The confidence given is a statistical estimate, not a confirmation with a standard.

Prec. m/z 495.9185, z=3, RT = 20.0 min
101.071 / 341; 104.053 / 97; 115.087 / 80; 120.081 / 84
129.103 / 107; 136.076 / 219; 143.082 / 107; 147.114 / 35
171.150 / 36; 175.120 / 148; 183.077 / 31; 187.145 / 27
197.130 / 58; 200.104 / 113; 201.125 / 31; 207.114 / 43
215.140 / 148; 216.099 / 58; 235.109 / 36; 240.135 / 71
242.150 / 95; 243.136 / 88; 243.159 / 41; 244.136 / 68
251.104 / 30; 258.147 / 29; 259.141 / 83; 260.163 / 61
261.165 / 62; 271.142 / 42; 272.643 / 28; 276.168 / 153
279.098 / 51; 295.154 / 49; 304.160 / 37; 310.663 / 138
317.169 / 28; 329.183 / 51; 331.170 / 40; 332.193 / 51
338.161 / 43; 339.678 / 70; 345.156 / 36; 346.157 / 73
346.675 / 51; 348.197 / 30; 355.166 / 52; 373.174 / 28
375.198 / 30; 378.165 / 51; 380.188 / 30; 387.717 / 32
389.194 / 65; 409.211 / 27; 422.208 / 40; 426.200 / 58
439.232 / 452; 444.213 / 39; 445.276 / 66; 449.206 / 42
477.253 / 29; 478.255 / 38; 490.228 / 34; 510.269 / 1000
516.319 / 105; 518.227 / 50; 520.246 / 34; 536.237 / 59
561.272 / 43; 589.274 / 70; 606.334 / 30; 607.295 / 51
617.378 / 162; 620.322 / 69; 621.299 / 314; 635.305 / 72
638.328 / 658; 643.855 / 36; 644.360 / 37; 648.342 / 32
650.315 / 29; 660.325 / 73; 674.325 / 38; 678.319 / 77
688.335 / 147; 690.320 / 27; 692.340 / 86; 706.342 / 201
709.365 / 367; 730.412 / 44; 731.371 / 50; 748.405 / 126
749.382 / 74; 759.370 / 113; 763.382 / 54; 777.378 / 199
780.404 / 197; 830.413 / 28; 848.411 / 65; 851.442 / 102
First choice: EKDYVAAAQAYTR (0.99)
Mods: none | Monoisotopic mass: 1484.7260 Da | Mass error: +5.2 ppm | Share of listed intensity explained: 68% | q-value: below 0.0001 | Protein: Outer membrane protein assembly factor BamD (bamD, Q72B03) | Protein positions: 66-78 | Species: Nitratidesulfovibrio vulgaris
Marked peaks:
| m/z | ion |
|---|---|
| 101.07 | immonium Q |
| 115.09 | int AA-CO |
| 136.08 | immonium Y |
| 143.08 | int AA |
| 175.12 | y1 |
| 200.10 | int AQ |
| 207.11 | int AY-CO |
| 235.11 | int AY |
| 240.14 | b2-H2O |
| 242.15 | int VAA |
| 251.10 | int DY-CO |
| 258.15 | b2 |
| 259.14 | y2-NH3 |
| 271.14 | int AAQ |
| 276.17 | y2 |
| 279.10 | int DY |
| 310.66 | y5-H2O^2 |
| 346.68 | y6-NH3^2 |
| 355.17 | b3-H2O |
| 373.17 | b3 |
| 378.17 | int DYV |
| 380.19 | b7-H2O^2 |
| 389.19 | b7^2 |
| 422.21 | y3-NH3 |
| 439.23 | y3 |
| 449.21 | int DYVA |
| 510.27 | y4 |
| 518.23 | b4-H2O |
| 536.24 | b4 |
| 620.32 | y5-H2O |
| 621.30 | y5-NH3 |
| 635.31 | b5 |
| 638.33 | y5 |
| 688.34 | b6-H2O |
| 692.34 | y6-NH3 |
| 706.34 | b6 |
| 709.37 | y6 |
| 749.38 | a7 |
| 759.37 | b7-H2O |
| 763.38 | y7-NH3 |
| 777.38 | b7 |
| 780.40 | y7 |
| 830.41 | b8-H2O |
| 848.41 | b8 |
| 851.44 | y8 |

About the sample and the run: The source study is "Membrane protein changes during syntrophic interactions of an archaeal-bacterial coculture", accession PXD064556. The study's record names Nitratidesulfovibrio vulgaris str. Hildenborough and Methanococcus maripaludis S2. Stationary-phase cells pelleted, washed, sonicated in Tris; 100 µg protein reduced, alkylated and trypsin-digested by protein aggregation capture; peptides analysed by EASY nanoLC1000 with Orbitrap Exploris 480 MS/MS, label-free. Conditions of this sample: material: whole cells; medium: CCMA medium, anaerobic, 37 °C; time: stationary phase. Proteins were cut into peptides with trypsin. Mass spectrometer Orbitrap Exploris 480, fragmentation HCD.